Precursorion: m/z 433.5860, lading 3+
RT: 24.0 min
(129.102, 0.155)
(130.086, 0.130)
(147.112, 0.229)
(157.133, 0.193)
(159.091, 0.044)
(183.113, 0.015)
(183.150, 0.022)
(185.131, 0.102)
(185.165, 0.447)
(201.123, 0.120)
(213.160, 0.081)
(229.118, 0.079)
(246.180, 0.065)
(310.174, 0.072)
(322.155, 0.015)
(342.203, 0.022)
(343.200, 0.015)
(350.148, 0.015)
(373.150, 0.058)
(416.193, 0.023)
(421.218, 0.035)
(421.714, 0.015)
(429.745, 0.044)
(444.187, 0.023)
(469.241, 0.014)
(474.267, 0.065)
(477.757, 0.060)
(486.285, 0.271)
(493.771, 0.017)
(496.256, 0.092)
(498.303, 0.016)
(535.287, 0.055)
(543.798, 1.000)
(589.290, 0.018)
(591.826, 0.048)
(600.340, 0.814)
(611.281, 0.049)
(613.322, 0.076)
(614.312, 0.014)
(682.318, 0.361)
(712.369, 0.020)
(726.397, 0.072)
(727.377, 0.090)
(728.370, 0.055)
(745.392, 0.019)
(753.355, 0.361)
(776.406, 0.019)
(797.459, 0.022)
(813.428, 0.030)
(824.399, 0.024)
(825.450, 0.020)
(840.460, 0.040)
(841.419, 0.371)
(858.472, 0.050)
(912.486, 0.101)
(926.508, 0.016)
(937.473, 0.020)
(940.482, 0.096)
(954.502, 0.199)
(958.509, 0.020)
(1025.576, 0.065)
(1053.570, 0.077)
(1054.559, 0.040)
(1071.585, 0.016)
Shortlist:
1) VLDILRDNNVK (prob. 99%)
Modified residues: none
Elemental formula: C56H99N17O18
Calculated mass: 1297.7354 Da
Residues whose order the peaks leave open: none
Ions assigned: y1-18 = 129.102, y1-17 = 130.086, y1 = 147.112, a2 = 185.165, int LD-28 = 201.123, b2 = 213.160, int LD = 229.118, y2 = 246.180, b3-18 = 310.174, int LDI = 342.203, y3-17 = 343.200, y7^2 = 429.745, y4 = 474.267, y8^2 = 486.285, int DILR = 498.303, y9-17^2 = 535.287, y9^2 = 543.798, y5 = 589.290, y10-17^2 = 591.826, y10^2 = 600.340, y6-18 = 727.377, y6-17 = 728.370, y6 = 745.392, y7-18 = 840.460, y7 = 858.472, a9 = 1025.576, b9 = 1053.570
Probably mixed in: LAADWYK [z=2] - y3 = 496.256, y4 = 611.281, y5 = 682.318, y6 = 753.355

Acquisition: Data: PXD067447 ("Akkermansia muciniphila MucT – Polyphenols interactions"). Sample species: Akkermansia muciniphila ATCC BAA-835. Sample conditions: strain: MucT (ATCC BAA-835); material: cells; medium: basal medium; treatment: vehicle control; time: 21 h. The proteins underwent trypsin digestion. Run on Orbitrap Exploris 480, fragmented with HCD.